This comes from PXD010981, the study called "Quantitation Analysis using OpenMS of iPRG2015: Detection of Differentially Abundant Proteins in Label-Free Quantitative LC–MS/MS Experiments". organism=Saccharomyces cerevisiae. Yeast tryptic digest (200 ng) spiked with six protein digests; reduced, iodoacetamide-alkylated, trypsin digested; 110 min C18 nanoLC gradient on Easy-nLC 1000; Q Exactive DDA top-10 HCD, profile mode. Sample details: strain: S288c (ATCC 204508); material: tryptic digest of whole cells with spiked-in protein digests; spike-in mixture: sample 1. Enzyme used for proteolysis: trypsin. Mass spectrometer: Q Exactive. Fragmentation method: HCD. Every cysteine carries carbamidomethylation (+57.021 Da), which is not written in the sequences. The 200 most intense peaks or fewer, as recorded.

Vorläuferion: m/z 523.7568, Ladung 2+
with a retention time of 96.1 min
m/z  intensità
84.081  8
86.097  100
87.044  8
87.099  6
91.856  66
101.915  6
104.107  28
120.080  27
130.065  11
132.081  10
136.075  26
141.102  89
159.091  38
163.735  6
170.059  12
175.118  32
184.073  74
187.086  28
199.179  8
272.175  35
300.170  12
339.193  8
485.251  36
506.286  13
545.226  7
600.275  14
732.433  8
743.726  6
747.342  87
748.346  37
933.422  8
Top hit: LWFDYFR (99%)
Modifications: none
Formula: C54H67N11O11
Calculated monoisotopic mass: 1045.5022 Da
Precursor error: -3.0 ppm
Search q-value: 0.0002
Organism: Saccharomyces cerevisiae
Observed mass: 1045.499 Da
Residues the ladder does not order: Y5-F6
Fragment matches:
| m/z | ion |
|---|---|
| 175.118 | y1 |
| 485.251 | y3 |
| 600.275 | y4 |
| 747.342 | y5 |
| 933.422 | y6 |
| 300.170 | b2 |
| 272.175 | a2 |
| 86.097 | Imm-L/I |
| 120.080 | Imm-F |
| 136.075 | Imm-Y |
| 159.091 | Imm-W |
| 87.099 | Imm-L/I M+1 |
| 748.346 | y5 M+1 |